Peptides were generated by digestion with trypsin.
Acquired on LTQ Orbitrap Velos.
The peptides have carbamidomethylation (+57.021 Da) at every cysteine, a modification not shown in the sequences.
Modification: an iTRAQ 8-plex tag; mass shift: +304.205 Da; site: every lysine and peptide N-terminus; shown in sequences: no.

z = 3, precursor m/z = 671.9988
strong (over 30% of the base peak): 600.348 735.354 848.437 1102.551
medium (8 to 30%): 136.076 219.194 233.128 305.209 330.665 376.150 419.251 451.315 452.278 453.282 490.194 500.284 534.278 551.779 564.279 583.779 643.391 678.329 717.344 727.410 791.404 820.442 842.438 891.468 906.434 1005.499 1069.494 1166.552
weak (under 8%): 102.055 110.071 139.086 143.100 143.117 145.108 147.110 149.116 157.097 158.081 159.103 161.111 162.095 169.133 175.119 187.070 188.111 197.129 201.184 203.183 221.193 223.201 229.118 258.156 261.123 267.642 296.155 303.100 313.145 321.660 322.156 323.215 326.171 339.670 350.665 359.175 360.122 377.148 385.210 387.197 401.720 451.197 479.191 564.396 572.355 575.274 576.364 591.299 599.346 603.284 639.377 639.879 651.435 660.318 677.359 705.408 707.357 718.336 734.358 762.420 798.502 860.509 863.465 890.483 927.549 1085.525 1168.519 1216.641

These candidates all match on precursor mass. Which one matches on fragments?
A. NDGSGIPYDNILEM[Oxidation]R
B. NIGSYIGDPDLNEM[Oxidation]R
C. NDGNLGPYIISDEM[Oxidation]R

Selected: A, NDGSGIPYDNILEM[Oxidation]R. Match counts for b and y ions: 16 for A, 6 for B and 6 for C.

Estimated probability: 0.99
Matched peaks:
175.119 → y(1)
322.156 → y(2)
451.197 → y(3)
564.279 → y(4)
677.359 → y(5)
791.404 → y(6)
906.434 → y(7)
1069.494 → y(8)
1166.552 → y(9)
583.779 → y(9)++
419.251 → b(1)
534.278 → b(2)
591.299 → b(3)
678.329 → b(4)
735.354 → b(5)
848.437 → b(6)
258.156 → y(2)-CH4SO
500.284 → y(4)-CH4SO
727.410 → y(6)-CH4SO
387.197 → y(6)-H2O++
842.438 → y(7)-CH4SO
1005.499 → y(8)-CH4SO
1102.551 → y(9)-CH4SO
551.779 → y(9)-CH4SO++
575.274 → y(9)-NH3++
660.318 → b(4)-H2O
717.344 → b(5)-H2O
718.336 → b(5)-NH3
707.357 → a(5)
820.442 → a(6)
376.150 → internal PYD
490.194 → internal PYDN
102.055 → Imm-E
136.076 → Imm-Y
305.209 → cleaved tag